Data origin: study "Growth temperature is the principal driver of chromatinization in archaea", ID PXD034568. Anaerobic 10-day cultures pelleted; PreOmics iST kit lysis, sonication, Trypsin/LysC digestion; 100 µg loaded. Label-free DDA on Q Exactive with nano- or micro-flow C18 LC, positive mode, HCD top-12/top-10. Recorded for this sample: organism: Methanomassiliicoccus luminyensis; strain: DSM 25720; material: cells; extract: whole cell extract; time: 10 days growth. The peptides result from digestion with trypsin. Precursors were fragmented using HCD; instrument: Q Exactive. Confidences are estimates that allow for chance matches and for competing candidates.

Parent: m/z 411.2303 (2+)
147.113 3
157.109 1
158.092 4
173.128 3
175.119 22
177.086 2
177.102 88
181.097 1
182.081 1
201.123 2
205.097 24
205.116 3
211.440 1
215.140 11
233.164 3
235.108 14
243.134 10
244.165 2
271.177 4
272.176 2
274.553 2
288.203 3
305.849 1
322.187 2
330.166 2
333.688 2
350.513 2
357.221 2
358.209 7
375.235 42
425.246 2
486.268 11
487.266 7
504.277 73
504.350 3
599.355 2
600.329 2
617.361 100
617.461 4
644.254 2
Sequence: GFIESLR (prob. 99%)
Precursor error: +2.1 ppm
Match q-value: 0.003
Residues the ladder does not order: G1-F2
Identified fragments: 157.109 = y1-H2O | 158.092 = y1-NH3 | 173.128 = internal SL-CO | 175.119 = y1 | 177.102 = a2 | 201.123 = internal SL | 205.097 = b2 | 215.140 = internal IE-CO | 243.134 = internal IE | 271.177 = y2-NH3 | 288.203 = y2 | 330.166 = internal IES | 357.221 = y3-H2O | 358.209 = y3-NH3 | 375.235 = y3 | 486.268 = y4-H2O | 504.277 = y4 | 599.355 = y5-H2O | 600.329 = y5-NH3 | 617.361 = y5